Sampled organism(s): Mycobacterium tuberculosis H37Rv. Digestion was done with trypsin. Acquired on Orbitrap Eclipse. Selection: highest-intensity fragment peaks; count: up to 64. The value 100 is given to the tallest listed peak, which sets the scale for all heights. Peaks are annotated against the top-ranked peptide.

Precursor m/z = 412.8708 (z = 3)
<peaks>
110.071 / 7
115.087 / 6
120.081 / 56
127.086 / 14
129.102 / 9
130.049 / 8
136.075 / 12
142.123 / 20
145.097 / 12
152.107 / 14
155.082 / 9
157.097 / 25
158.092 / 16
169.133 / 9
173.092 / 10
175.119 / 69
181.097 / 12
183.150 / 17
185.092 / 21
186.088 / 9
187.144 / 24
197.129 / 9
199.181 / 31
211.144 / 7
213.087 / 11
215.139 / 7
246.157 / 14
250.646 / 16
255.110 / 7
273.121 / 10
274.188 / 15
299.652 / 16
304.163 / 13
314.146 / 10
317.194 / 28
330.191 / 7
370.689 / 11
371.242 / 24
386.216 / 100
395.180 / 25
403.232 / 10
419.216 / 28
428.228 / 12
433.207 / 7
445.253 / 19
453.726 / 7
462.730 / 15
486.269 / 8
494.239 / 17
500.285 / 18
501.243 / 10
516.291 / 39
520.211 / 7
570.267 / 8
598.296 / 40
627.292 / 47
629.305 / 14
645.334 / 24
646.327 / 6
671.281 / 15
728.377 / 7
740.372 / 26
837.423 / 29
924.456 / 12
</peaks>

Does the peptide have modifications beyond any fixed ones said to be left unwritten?
None to report.

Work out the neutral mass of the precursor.
1235.591 Da, where the mass equals 3 times (m/z − 1.00728).

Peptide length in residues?
12 amino acid residues.

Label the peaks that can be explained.
120.081 is immonium F, 145.097 is a2, 155.082 is b2-H2O, 158.092 is y1-NH3, 173.092 is b2, 175.119 is y1, 246.157 is y2, 255.110 is int. ANS-H2O, 273.121 is int. ANS, 317.194 is y3, 428.228 is y4-NH3, 445.253 is y4, 516.291 is y5, 645.334 is y6

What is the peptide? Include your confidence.
TAANSFEAQAAR
Confidence: 99%
Probably mixed in: LTPSPLGHEER, charge 3, m/z 412.55; its peaks: 215.139 is b2, 304.163 is y2, 433.207 is y3, 570.267 is y4, 740.372 is y6, 837.423 is y7, 924.456 is y8